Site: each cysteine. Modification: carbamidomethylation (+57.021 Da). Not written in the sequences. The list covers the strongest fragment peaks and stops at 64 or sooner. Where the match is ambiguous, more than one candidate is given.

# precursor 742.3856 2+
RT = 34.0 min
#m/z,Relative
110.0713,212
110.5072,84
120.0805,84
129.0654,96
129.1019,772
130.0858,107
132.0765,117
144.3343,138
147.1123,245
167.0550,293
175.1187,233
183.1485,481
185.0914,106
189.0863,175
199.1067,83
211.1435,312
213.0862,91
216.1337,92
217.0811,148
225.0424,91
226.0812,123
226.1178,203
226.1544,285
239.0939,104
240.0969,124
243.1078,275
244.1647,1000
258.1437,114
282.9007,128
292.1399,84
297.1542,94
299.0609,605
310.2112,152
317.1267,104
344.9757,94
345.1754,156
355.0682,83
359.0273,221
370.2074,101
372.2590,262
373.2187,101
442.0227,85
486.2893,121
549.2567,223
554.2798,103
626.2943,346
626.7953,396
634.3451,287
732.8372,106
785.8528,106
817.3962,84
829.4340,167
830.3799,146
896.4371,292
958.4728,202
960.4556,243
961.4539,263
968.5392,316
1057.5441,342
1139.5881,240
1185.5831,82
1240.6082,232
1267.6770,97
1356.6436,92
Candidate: KSEPIVEDVQDPK
Certainty: favoured, 65%
Other candidates: SEPIVEDVQDPKK - outside chance, 20%
More than one peptide fits the precursor and some of the fragments.
Annotation for the leading candidate: 129.1019 is y1-H2O; 130.0858 is y1-NH3; 147.1123 is y1; 199.1067 is b2-NH3; 216.1337 is b2; 226.1544 is y2-H2O; 244.1647 is y2; 345.1754 is b3; 830.3799 is y7; 1139.5881 is y10; 1240.6082 is b11

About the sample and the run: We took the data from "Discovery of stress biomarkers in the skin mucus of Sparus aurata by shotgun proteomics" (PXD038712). Biological source: Sparus aurata. Experimental condition: material: skin mucus; treatment: hypoxia. Proteins were proteolysed with trypsin. Run on Q Exactive.